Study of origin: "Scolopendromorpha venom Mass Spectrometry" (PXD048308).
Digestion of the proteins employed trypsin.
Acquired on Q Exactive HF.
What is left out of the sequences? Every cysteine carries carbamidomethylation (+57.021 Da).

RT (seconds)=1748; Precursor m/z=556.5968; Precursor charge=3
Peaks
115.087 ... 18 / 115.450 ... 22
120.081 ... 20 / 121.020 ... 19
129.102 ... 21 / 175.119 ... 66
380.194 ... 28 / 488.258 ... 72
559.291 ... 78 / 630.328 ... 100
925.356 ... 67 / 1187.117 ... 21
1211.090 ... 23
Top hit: ELHWDDEIAANAQR
Reliability: 0.90
Theoretical neutral mass: 1666.7699 Da
Explained intensity: 74%
Backbone bonds with an ion: 6 of 13
Annotation: y1 at 175.119, b3 at 380.194, y4 at 488.258, y5 at 559.291, y6 at 630.328, b7 at 925.356